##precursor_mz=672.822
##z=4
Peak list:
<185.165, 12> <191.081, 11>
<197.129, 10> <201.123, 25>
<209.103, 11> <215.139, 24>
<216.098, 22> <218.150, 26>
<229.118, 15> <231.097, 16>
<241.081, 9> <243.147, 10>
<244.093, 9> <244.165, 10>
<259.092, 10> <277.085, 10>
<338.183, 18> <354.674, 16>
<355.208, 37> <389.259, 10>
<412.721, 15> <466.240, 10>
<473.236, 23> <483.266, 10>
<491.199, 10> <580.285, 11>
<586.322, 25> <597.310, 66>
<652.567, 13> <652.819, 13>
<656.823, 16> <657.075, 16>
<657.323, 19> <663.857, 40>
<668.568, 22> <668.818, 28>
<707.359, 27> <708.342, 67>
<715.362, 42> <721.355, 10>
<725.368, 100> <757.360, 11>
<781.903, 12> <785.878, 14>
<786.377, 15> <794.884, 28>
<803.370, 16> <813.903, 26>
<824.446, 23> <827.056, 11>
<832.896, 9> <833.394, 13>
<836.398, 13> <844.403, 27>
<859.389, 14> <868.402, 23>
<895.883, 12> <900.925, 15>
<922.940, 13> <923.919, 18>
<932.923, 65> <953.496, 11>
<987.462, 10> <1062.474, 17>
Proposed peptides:
1. KNTELEEW(diox)LRQEM(ox)EVQNQHAK (90%)
Modified residues: dioxidation on W8 and oxidation on M13; Monoisotopic mass: 2687.2609 Da; Explained intensity: 78%; Bond coverage: 15 of 20; Protein: Nibrin (NBN, O60934); Protein's organism: Homo sapiens; Measured neutral mass: 2687.259 Da; Order not shown by the fragments: K1-N2, T3-E4, R10-E12, A20-K21
Fragment ions:
201.123	y2-NH3
209.103	internal HA
216.098	internal NT
218.150	y2
229.118	internal EV
231.097	internal TE
241.081	internal EE-H2O
243.147	b2
259.092	internal EE
277.085	internal EM(ox)
338.183	y3-NH3
354.674	y6-NH3^2
355.208	y3
412.721	y7^2
466.240	y4-NH3
473.236	b4
483.266	y4
580.285	y5-NH3
586.322	b5
597.310	y5
656.823	precursor-CH4SO^4
657.075	precursor-CH4SO^4+i
657.323	b10-H2O^2
668.568	precursor-NH3^4
668.818	precursor-NH3^4+i
708.342	y6-NH3
715.362	b6
721.355	b11-H2O^2
725.368	y6
757.360	y12^2
781.903	y13-CH4SO^2
785.878	b12-H2O^2
786.377	b12-NH3^2
794.884	b12^2
813.903	y13^2
824.446	y7
844.403	b7
859.389	b13-H2O^2
868.402	b13^2
922.940	y14^2
923.919	b14-H2O^2
932.923	b14^2
987.462	y15^2
1062.474	b8

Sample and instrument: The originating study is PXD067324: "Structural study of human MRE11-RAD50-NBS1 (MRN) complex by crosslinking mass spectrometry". The sample is from Homo sapiens. The sample: material: purified recombinant MRN complex with ATM and DNA; strain: Expi293F (expression host); treatment: BS3 crosslinking with 80 bp dsDNA, ATP and ATM; extract: in-gel trypsin digest. Digestion was done with trypsin. Source instrument: Orbitrap Exploris 480. The software merged each recognised isotope cluster into one peak at charge 1.